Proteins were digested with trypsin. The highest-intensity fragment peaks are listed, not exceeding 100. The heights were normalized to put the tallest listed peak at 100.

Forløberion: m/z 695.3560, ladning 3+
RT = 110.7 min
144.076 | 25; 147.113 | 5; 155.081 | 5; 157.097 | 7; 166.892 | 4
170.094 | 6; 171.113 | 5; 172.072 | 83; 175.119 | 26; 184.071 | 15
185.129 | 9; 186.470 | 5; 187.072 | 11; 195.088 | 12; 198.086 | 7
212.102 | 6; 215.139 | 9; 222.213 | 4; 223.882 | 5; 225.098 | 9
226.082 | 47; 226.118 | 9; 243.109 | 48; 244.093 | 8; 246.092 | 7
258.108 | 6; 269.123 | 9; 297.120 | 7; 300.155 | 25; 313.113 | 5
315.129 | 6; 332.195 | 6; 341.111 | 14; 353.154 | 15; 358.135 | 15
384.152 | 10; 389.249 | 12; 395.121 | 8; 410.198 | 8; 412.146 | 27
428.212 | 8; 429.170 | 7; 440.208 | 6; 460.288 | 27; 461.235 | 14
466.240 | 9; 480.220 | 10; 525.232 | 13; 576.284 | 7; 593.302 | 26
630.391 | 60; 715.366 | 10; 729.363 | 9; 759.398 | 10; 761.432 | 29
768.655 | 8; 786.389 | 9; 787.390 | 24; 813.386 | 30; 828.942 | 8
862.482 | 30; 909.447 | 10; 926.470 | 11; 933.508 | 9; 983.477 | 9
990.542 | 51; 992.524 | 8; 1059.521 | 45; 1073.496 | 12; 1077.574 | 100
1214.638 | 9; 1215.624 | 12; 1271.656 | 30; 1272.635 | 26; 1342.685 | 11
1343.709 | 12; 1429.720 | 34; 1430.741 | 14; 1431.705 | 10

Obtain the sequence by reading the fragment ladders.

The neutral mass is 2083.046 Da for the 3+ precursor at m/z 695.3560.

Series: y; read from: C-terminus; start: water plus a proton (19.018):
y1 175.119: +156.101 = R
y3 389.249: +214.130 = a gap that fits L/I + T (order open)
y4 460.288: +71.039 = A
y6 630.391: +170.103 = a gap that fits A + V, or G + L/I (order open)
y7 761.432: +131.041 = M
y8 862.482: +101.050 = T
y9 933.508: +71.026 = A
y10 990.542: +57.034 = G
y11 1077.574: +87.032 = S
y12 1214.638: +137.064 = H
y13 1271.656: +57.018 = G
y14 1342.685: +71.029 = A
y15 1429.720: +87.035 = S
Last y ion to MH+: 654.33 = a gap, left open

In the b series, reading runs from the N-terminus and begins at a proton (1.007):
b2 172.072: +171.065 = a gap that fits G + N (order open)
b3 243.109: +71.037 = A
b4 358.135: +115.026 = D
b5 429.170: +71.035 = A

b 429.170 plus y 1429.720 differs from the neutral mass plus two protons by 226.17 = perhaps L/I + L/I

Putting the steps together: (171.065 Da)ADA(226.17 Da)SAGHSGATM(170.103 Da)A(214.130 Da)R. This is not a full sequence.

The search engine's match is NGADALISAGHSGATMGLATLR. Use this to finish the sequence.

Gap 171.065 -> NG (171.064)
Gap 226.17 -> LI (226.168)
Gap 170.103 -> GL (170.106)
Gap 214.130 -> TL (214.132)
Whole peptide: calculated 2083.048 Da, measured 2083.046.

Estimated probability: 99%
Fragment assignments:
y(1) 175.119
y(3) 389.249
y(4) 460.288
y(6) 630.391
y(7) 761.432
y(8) 862.482
y(9) 933.508
y(10) 990.542
y(11) 1077.574
y(12) 1214.638
y(13) 1271.656
y(14) 1342.685
y(15) 1429.720
y(15) 2+ 715.366
b(2) 172.072
b(3) 243.109
b(4) 358.135
b(5) 429.170
b(13) 2+ 576.284
b(3)-H2O 225.098
b(3)-NH3 226.082
b(4)-NH3 341.111
b(5)-NH3 412.146
b(6)-NH3 525.232
a(2) 144.076
int(GL) 171.113
int(AL) 185.129
int(AD) 187.072
int(GH) 195.088
int(TL) 215.139
int(GAD) 244.093
int(ADA) 258.108
int(DAL) 300.155
int(GADA) 315.129
int(SAGH) 353.154